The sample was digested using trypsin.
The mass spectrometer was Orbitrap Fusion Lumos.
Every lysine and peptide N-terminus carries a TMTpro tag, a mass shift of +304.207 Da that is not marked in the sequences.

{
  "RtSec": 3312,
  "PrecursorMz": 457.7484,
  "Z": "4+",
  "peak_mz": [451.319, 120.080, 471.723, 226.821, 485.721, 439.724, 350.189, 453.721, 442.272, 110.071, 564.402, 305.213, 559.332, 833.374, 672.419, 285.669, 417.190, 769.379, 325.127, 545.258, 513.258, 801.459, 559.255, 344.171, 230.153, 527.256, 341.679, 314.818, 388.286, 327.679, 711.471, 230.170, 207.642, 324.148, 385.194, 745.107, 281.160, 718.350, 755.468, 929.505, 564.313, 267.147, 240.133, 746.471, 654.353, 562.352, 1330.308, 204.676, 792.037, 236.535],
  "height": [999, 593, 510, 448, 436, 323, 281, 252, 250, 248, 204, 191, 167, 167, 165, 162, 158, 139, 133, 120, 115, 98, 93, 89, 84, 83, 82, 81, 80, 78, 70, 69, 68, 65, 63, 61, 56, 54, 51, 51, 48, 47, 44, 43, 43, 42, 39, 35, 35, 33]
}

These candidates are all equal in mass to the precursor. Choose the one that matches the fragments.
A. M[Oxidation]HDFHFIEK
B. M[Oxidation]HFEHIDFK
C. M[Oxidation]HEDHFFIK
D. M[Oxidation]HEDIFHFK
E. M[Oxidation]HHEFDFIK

C (M[Oxidation]HEDHFFIK). Ion matches (b and y): 1 for A, 1 for B, 9 for C, 4 for D and 4 for E.

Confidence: near certain
Interpreted peaks: 110.071 H immonium, 120.080 F immonium, 305.213 intact tag, 324.148 b5+++, 417.190 b4++, 451.319 y1, 485.721 b5++, 559.255 b6++, 564.402 y2, 654.353 b3-CH4SO, 711.471 y3, 718.350 b3, 769.379 b4-CH4SO, 833.374 b4